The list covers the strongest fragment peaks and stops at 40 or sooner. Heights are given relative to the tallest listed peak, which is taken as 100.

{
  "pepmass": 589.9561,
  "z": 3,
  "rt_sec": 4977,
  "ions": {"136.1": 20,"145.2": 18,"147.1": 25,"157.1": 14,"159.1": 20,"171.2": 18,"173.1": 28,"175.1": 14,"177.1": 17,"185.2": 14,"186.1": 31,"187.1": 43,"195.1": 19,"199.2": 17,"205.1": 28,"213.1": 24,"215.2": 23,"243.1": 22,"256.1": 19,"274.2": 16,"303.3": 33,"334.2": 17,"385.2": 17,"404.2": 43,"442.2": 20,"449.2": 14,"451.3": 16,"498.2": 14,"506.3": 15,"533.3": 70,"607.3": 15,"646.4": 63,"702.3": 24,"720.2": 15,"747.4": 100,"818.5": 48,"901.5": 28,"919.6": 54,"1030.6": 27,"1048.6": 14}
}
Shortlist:
1) FGEDGTIETATLETGVK	very strong, 99%
Modified residues: none | Precursor error: -6.2 ppm | Bond coverage: 14 of 16 | Measured neutral mass: 1766.846 Da
Annotation: 747.4 is y7 | 533.3 is y5 | 646.4 is y6 | 919.6 is y9 | 818.5 is y8 | 404.2 is y4 | 187.1 is b2-H2O | 303.3 is y3 | 901.5 is y9-H2O | 205.1 is b2 | 1030.6 is y10-H2O | 147.1 is y1 | 702.3 is b7-H2O | 334.2 is b3 | 177.1 is a2 | 451.3 is y9-H2O 2+ | 506.3 is b5 | 720.2 is b7 | 607.3 is b6 | 1048.6 is y10 | 449.2 is b4

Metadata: The origin of the sample is Prymnesium parvum. Recorded for this sample: strain: 12B1; material: lyophilized cell pellet; extract: tryptic peptides (urea/SDS lysate). The peptides result from digestion with trypsin. Mass spectrometer: Orbitrap Fusion. Fragmentation method: HCD. Fragment tolerance: 0.5 m/z.